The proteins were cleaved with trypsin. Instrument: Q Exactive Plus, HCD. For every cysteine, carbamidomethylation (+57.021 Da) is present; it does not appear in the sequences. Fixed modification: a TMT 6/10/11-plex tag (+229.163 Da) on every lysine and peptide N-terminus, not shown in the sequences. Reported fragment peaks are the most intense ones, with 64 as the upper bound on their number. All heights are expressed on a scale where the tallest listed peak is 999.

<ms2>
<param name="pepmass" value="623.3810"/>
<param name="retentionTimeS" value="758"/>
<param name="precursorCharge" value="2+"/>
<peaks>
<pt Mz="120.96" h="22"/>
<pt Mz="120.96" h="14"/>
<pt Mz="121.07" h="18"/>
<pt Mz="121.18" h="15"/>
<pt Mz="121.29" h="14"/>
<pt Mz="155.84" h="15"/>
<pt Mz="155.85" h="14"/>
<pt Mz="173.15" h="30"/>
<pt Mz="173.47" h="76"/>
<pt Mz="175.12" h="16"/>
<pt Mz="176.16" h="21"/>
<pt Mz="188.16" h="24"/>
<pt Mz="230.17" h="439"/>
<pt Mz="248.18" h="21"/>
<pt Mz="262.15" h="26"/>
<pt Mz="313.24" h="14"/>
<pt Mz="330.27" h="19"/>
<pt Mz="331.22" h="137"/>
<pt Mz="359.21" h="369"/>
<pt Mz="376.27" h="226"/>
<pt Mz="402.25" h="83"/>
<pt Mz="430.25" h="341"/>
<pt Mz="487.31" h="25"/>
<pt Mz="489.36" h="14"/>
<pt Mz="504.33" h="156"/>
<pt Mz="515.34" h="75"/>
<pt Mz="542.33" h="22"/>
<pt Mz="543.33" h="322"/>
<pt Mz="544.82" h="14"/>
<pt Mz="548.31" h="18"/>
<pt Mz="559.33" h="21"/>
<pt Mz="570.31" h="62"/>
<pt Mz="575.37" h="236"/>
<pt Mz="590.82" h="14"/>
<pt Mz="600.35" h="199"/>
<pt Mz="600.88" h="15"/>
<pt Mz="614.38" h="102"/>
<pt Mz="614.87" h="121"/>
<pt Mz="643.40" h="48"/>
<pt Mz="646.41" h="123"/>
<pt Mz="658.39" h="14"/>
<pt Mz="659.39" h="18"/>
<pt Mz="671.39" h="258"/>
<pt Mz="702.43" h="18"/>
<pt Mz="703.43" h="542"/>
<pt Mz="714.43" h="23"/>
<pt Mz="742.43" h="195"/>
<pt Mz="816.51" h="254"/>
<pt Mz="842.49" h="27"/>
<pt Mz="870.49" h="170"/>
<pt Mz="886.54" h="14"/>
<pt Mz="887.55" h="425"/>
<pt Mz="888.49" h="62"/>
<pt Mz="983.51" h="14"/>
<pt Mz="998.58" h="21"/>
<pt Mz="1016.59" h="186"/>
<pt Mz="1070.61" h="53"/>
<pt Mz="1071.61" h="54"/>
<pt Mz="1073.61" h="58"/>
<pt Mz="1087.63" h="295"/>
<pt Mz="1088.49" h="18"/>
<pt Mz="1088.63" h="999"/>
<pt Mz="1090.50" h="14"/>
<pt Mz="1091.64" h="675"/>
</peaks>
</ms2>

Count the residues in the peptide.
A total of 8 residues.

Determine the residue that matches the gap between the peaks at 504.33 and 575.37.
gap=71.04; residue=alanine (A); residue mass=71.04

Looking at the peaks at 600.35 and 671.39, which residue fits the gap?
Measured gap 71.04 versus residue mass 71.04: a match to alanine (A).

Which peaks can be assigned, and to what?
376.27	y1 +K
504.33	y2 +Q
575.37	y3 +A
646.41	y4 +A
703.43	y5 +G
816.51	y6 +L
887.55	y7 +A
359.21	b1 +E
430.25	b2 +A
543.33	b3 +L
600.35	b4 +G
671.39	b5 +A
742.43	b6 +A
870.49	b7 +Q
487.31	y2-NH3
331.22	a1
402.25	a2
515.34	a3
643.40	a5
714.43	a6
842.49	a7
614.38	parent-H2O^2
614.87	parent-NH3^2
230.17	intact tag

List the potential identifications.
{"EALGAAQK": "99%"}